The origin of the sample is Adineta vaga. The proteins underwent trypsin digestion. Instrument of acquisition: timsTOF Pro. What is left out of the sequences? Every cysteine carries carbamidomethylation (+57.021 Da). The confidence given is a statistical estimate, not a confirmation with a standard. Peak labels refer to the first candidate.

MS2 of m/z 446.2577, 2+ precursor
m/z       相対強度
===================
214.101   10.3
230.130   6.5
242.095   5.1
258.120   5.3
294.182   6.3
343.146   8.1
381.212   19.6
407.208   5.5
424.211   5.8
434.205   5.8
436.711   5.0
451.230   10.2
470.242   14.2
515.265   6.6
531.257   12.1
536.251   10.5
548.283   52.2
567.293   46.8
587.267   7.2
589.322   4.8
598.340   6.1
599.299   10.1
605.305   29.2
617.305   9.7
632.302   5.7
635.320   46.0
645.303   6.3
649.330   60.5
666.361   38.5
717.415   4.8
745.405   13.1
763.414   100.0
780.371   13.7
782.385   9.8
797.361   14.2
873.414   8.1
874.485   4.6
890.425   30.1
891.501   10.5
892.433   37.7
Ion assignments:
294.182 → y2 +FK
381.212 → y3 +S
567.293 → y4 +W
666.361 → y5 +V
763.414 → y6 +P
598.340 → b5
745.405 → b6 +F
649.330 → y5-17
470.242 → internal-PVWS
617.305 → internal-PVWSF
Best hit: KPVWSFK (0.99)
PTMs: none | Formula: C45H66N10O9 | Calculated monoisotopic mass: 890.5014 Da | Mass error: -0.6 ppm | Explained intensity: 45% | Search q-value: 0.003 | Order taken from the database: none